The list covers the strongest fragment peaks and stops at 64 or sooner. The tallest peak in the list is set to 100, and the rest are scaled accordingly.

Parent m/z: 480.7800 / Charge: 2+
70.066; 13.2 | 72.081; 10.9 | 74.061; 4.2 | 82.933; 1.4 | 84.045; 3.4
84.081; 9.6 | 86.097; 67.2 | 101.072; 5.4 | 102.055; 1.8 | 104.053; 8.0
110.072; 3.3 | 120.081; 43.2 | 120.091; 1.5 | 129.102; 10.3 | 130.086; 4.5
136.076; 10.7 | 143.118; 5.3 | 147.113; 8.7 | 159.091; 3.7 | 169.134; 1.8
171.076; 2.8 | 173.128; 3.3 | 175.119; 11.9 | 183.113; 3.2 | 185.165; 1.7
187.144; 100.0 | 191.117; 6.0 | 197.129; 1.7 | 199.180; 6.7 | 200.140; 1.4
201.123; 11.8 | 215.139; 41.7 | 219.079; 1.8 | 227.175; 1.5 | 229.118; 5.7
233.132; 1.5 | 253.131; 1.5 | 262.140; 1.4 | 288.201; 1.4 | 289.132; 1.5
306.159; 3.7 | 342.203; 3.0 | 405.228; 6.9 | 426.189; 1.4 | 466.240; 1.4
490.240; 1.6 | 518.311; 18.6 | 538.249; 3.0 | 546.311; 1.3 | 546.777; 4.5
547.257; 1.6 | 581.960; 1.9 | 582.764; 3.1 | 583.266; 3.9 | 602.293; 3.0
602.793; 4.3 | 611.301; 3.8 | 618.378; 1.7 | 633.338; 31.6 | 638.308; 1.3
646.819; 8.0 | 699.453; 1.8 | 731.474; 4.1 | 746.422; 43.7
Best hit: TLIDLVMR
How sure: 0.99
Modified residues: none
Theoretical neutral mass: 959.5474 Da
Error: -2.0 ppm
Protein match: Enoyl-[acyl-carrier-protein] reductase, mitochondrial (PSYICH_LOCUS12190, A0A9P0D8H7)
Location: 285-292
Taxon: Psylliodes chrysocephalus
Fragment assignments:
187.144,a2
86.097,imm(L/I)
746.422,y6
215.139,b2
633.338,y5
518.311,y4
175.119,y1
201.123,int. ID-CO
72.081,imm(V)
104.053,imm(M)
405.228,y3
199.180,int. LI-CO
229.118,int. ID
74.061,a1
306.159,y2
342.203,int. LID
197.129,b2-H2O
289.132,y2-NH3
227.175,int. LI

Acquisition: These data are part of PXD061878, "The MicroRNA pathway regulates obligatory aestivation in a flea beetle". This sample is of Psylliodes chrysocephalus origin. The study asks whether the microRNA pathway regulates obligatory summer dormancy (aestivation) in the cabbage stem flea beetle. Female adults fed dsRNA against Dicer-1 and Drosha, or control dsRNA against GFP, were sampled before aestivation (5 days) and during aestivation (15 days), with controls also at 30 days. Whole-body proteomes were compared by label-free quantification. Experimental condition: material: whole body, adult females (pool of 4). Digestion was done with trypsin. Note that the data were acquired on Q Exactive with HCD fragmentation.